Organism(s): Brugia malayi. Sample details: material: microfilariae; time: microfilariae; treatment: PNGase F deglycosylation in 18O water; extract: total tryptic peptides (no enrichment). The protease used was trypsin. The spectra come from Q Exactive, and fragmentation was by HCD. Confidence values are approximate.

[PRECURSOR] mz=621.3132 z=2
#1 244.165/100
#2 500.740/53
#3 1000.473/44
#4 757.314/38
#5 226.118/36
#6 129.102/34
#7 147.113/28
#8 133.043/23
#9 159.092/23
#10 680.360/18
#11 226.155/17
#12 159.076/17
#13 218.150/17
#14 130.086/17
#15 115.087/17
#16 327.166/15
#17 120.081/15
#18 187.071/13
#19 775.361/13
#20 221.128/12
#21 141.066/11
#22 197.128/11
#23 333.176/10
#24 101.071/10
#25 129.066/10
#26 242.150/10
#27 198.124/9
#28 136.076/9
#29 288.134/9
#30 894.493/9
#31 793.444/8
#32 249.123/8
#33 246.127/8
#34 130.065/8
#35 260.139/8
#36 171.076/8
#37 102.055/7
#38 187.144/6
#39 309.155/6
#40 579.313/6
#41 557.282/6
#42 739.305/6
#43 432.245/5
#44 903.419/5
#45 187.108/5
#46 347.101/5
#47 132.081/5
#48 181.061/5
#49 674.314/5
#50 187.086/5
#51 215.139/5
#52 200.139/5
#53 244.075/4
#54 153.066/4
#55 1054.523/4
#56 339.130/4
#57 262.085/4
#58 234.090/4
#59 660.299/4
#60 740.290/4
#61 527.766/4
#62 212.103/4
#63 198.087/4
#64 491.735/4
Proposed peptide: GALPQTWEDPK
Probability: 99%
Runners-up: n/a
Modifications: none | Chemical formula: C56H84N14O18 | Calculated mass: 1240.6088 Da | Precursor error: +2.5 ppm | Backbone bonds with an ion: 7 of 10 | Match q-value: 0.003 | Source protein: inorganic diphosphatase (bma-pyp-1, A0A0H5S079) | Residues: 152-162 | Species: Brugia malayi | Order not fixed by the main ion series: G1-A2, W7-D9
Fragment assignments:
  147.113 y1+
  244.165 y2+
  674.314 y5+
  775.361 y6+
  903.419 y7+
  1000.473 y8+
  500.740 y8++
  557.282 y9++
  129.066 b2+
  242.150 b3+
  129.102 y1-H2O+
  130.086 y1-NH3+
  226.155 y2-H2O+
  491.735 y8-H2O++
  101.071 a2+
  309.155 internal PQT-H2O
  327.166 internal PQT
  757.314 internal PQTWED
  102.055 E immonium
  159.092 W immonium